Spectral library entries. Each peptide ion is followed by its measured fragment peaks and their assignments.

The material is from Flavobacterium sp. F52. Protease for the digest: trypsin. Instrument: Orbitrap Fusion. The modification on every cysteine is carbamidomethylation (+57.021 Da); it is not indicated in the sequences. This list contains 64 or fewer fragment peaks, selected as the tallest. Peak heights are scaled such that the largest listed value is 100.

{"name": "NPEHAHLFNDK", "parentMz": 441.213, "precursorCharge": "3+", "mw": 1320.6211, "msms": [[272.173, 17], [306.124, 8], [307.094, 14], [318.668, 11, "y5 2+"], [324.120, 7, "b3-NH3"], [324.149, 8], [359.161, 7, "y3-NH3"], [376.182, 20, "y3"], [377.191, 7], [383.165, 6], [387.202, 13, "y6 2+"], [391.193, 6, "b7-H2O 2+"], [397.201, 9], [403.199, 59, "y10 3+"], [406.530, 26], [415.532, 9], [415.859, 100], [418.194, 9], [421.533, 13], [422.200, 13], [423.218, 12], [429.861, 56], [435.211, 8, "precursor-H2O 3+"], [435.541, 8, "precursor-NH3 3+"], [457.192, 9], [473.177, 9], [473.728, 7, "b8 2+"], [482.737, 7, "y8-NH3 2+"], [490.236, 8], [491.246, 59, "y8 2+"], [492.720, 9], [506.221, 7, "y4-NH3"], [513.739, 8], [522.236, 7, "b9-NH3 2+"], [523.251, 60, "y4"], [531.239, 16], [536.229, 9], [544.258, 8], [544.270, 7], [546.759, 21, "y9-H2O 2+"], [547.264, 31, "y9-NH3 2+"], [550.233, 8], [555.267, 10], [555.771, 34, "y9 2+"], [559.244, 7], [560.761, 38], [567.227, 6], [571.237, 6], [572.257, 13, "internal PEHAH"], [586.785, 9], [589.256, 8], [595.779, 7, "y10-NH3 2+"], [596.297, 7], [600.293, 17], [604.294, 72, "y10 2+"], [610.230, 13], [636.331, 53, "y5"], [652.241, 7], [669.272, 6, "b6-NH3"], [670.303, 9], [773.391, 8, "y6"], [774.398, 14], [835.392, 7], [844.434, 11, "y7"]]}
ID confidence: 99%